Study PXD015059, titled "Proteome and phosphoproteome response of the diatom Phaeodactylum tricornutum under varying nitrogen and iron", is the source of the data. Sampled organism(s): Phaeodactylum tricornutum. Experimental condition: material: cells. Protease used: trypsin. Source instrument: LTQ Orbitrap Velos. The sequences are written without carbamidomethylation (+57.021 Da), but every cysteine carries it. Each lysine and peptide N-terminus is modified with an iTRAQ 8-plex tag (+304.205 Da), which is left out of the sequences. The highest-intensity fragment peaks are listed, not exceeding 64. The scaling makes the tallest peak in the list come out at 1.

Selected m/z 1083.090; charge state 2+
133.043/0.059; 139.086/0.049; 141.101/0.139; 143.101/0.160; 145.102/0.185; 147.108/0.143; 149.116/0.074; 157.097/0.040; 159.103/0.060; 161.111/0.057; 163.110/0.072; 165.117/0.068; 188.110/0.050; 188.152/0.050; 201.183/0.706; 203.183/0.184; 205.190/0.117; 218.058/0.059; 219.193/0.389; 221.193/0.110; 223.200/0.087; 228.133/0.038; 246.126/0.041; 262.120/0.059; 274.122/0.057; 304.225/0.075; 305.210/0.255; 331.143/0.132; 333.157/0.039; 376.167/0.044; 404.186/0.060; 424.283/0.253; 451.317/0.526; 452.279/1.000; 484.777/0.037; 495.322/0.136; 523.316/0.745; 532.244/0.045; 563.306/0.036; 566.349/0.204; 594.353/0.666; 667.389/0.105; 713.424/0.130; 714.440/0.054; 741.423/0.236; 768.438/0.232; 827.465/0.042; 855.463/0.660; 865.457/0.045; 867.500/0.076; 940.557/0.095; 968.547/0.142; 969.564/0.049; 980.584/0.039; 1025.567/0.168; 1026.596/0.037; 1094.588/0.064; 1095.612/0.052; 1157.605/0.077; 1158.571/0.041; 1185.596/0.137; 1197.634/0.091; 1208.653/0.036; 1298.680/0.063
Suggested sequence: FAAFNIGCLVTTDK 99%
PTMs: only the fixed ones
Elemental formula: C84[13C]14H157N23[15N]2O27S
Intensity explained: 64%
Bond coverage: 12 of 13
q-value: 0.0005
Residues the ladder does not order: T12-D13
Ion assignments: immonium C(cam) = 133.043, internal GC = 218.058, internal NI = 228.133, internal CL-CO = 246.126, internal FN = 262.120, internal CL = 274.122, cleaved tag = 305.210, internal IGC = 331.143, internal AFN = 333.157, a1+ = 424.283, y1+ = 451.317, b1+ = 452.279, a2+ = 495.322, b2+ = 523.316, b3+ = 594.353, y3+ = 667.389, a4+ = 713.424, b4+ = 741.423, y4+ = 768.438, a5+ = 827.465, b5+ = 855.463, y5+ = 867.500, a6+ = 940.557, b6+ = 968.547, y6+ = 980.584, b7+ = 1025.567, a8+ = 1157.605, b8+ = 1185.596, y8+ = 1197.634, b9+ = 1298.680